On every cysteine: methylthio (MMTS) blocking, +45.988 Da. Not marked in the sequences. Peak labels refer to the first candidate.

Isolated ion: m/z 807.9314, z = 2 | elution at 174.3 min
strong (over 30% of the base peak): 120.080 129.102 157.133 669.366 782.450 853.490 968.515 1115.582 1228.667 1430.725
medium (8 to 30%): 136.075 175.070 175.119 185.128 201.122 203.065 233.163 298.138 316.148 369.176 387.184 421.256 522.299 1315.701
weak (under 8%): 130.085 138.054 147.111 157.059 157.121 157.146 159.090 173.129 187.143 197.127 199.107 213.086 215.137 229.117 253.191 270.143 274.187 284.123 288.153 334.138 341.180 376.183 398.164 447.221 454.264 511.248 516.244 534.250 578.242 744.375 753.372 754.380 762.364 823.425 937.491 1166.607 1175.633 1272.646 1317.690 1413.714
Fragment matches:
* 1115.582 = y9
* 968.515 = y8
* 157.133 = a2
* 853.490 = y7
* 1228.667 = y10
* 1430.725 = y12
* 669.366 = y5
* 782.450 = y6
* 120.080 = Imm-F
* 185.128 = b2
* 298.138 = internal-LN[Deamidated]S-H2O
* 316.148 = internal-LN[Deamidated]S
* 522.299 = y4
* 369.176 = b4-H2O
* 175.119 = y1
* 387.184 = b4
* 1315.701 = y11
* 421.256 = y3
* 201.122 = internal-SL
* 175.070 = internal-N[Deamidated]S-CO
* 203.065 = internal-N[Deamidated]S
* 173.129 = internal-SL-CO
* 229.117 = internal-LN[Deamidated]
* 274.187 = y2
* 334.138 = internal-FDA
* 447.221 = internal-LFDA
* 376.183 = internal-LFD
* 762.364 = b7
Top candidate: ALN[Deamidated]SLFDALFTFVR (0.99)
Formula: C77H115N17O21
Calculated mass: 1613.8453 Da
Mass error: +1.8 ppm
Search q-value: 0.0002
From protein: Isoleucine--tRNA ligase, cytoplasmic (ILS1, P09436)
Protein positions: 754-767
Organism: Saccharomyces cerevisiae
Residues whose order the peaks leave open: A1-L2

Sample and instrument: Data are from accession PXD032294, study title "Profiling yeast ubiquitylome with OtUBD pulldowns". The sample was sourced from Saccharomyces cerevisiae. The sample: material: whole cell lysate, affinity pulldown eluate; medium: YPD; time: mid-exponential phase. The peptides result from digestion with trypsin. Acquired on Q Exactive.